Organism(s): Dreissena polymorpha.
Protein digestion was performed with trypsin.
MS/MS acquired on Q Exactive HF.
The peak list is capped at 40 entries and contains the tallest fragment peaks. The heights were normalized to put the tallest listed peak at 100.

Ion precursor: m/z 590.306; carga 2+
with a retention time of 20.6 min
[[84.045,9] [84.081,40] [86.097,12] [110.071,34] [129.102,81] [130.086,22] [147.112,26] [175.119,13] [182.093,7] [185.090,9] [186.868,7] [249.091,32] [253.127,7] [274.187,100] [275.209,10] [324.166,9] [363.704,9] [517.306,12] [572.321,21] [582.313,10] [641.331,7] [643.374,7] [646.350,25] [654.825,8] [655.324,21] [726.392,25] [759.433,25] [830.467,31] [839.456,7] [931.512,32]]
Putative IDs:
* M[Oxidation]TTAIEKDVR - 0.99
Modified residues: oxidation on M1
Theoretical neutral mass: 1178.5965 Da
Source protein: VWFD domain-containing protein (DPMN_105036, A0A9D4H8U5)
Location: 130-139
Protein's organism: Dreissena polymorpha
Neutral mass: 1178.597 Da
Peak annotations:
y2 274.187
Imm-K-17 84.081
y8 931.512
b2 249.091
y7 830.467
y6 759.433
y5 646.350
y1 175.119
y4 517.306
Imm-L/I 86.097
b2-64 185.090
Imm-E-18 84.045